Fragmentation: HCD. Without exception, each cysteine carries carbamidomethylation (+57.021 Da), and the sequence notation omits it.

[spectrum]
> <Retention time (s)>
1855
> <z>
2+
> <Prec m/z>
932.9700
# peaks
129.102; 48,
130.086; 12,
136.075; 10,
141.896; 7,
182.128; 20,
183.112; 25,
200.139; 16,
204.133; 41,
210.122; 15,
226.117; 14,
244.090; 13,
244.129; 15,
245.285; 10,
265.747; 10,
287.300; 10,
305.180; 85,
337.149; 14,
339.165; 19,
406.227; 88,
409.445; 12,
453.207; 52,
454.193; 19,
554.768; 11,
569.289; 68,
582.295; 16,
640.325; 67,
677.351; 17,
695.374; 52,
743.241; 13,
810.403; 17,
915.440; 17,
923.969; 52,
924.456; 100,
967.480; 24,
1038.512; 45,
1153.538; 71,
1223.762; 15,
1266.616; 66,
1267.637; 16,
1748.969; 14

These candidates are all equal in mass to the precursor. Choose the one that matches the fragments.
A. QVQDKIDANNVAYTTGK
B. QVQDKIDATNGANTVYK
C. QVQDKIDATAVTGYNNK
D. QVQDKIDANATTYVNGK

A

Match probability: 99%
Annotated peaks:
  129.102 y1-H2O
  130.086 y1-NH3
  136.075 imm(Y)
  200.139 a2
  204.133 y2
  210.122 b2-H2O
  244.090 int(QD)
  244.129 int(DK)
  305.180 y3
  339.165 b3-NH3
  406.227 y4
  453.207 b4-H2O
  454.193 b4-NH3
  554.768 b10-H2O++
  569.289 y5
  640.325 y6
  695.374 b6-NH3
  810.403 b7-NH3
  923.969 precursor-H2O++
  924.456 precursor-NH3++
  967.480 y9
  1038.512 y10
  1153.538 y11
  1266.616 y12